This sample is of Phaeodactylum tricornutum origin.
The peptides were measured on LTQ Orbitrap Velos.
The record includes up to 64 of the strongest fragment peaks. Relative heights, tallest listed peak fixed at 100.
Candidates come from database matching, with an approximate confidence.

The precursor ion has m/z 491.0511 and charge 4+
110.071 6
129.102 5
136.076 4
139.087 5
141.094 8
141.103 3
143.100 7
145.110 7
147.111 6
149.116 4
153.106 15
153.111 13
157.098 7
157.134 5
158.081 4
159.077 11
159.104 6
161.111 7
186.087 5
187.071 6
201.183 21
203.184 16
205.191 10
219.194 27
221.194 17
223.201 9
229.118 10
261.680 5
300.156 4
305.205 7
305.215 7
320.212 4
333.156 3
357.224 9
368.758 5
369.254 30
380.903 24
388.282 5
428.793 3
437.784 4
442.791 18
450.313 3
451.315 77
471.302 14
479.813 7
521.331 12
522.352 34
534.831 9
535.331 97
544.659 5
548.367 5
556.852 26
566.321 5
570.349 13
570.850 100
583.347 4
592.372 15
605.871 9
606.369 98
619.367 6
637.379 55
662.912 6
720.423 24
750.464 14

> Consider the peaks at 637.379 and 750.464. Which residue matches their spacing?
Between the peaks lies a gap of 113.085, matching leucine or isoleucine (L/I), for which the residue mass is 113.084.

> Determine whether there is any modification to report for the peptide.
Yes, an iTRAQ 8-plex tag on the N-terminus, an iTRAQ 8-plex tag on K1 and an iTRAQ 8-plex tag on K10.

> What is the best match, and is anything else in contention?
(+304.21)-K(+304.21)FGQAAIDAK(+304.21)
Reliability: secure, 99%

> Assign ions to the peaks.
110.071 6 none
129.102 5 none
136.076 4 none
139.087 5 none
141.094 8 none
141.103 3 none
143.100 7 none
145.110 7 none
147.111 6 none
149.116 4 none
153.106 15 none
153.111 13 none
157.098 7 none
157.134 5 none
158.081 4 none
159.077 11 DA-CO internal
159.104 6 none
161.111 7 none
186.087 5 GQ internal
187.071 6 DA internal
201.183 21 none
203.184 16 none
205.191 10 none
219.194 27 none
221.194 17 none
223.201 9 none
229.118 10 ID internal
261.680 5 y2(2+)
300.156 4 AID internal
305.205 7 none
305.215 7 intact tag
320.212 4 none
333.156 3 FGQ internal
357.224 9 none
368.758 5 none
369.254 30 b1(2+)
380.903 24 none
388.282 5 none
428.793 3 none
437.784 4 none
442.791 18 b2(2+)
450.313 3 none
451.315 77 y1
471.302 14 b3(2+)
479.813 7 none
521.331 12 none
522.352 34 y2
534.831 9 none
535.331 97 b4(2+)
544.659 5 none
548.367 5 none
556.852 26 none
566.321 5 none
570.349 13 none
570.850 100 b5(2+)
583.347 4 none
592.372 15 none
605.871 9 none
606.369 98 b6(2+)
619.367 6 y3-H2O
637.379 55 y3
662.912 6 b7(2+)
720.423 24 b8(2+)
750.464 14 y4

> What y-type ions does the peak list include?
y1, y2, y3 and y4.